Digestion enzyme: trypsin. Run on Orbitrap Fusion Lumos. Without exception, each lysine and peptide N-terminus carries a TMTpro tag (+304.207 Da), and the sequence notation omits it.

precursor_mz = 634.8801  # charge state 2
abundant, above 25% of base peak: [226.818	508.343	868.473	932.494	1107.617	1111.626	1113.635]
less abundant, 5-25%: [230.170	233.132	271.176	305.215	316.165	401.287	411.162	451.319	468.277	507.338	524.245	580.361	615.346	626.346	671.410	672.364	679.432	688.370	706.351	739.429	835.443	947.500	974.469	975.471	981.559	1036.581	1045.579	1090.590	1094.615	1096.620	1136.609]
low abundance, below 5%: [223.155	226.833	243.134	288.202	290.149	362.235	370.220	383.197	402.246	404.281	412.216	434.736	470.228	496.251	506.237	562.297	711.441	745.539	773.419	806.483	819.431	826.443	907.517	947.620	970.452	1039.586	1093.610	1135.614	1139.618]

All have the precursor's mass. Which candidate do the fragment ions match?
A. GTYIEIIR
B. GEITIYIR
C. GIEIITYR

GTYIEIIR (A). How many b and y ions does each candidate match? 9 for A, 4 for B and 2 for C.

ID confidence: 99%
Matched peaks: 271.176 = y2-NH3, 288.202 = y2, 305.215 = tag ion, 362.235 = b1, 401.287 = y3, 626.346 = b3, 711.441 = a4, 739.429 = b4, 806.483 = y6, 868.473 = b5, 907.517 = y7, 981.559 = b6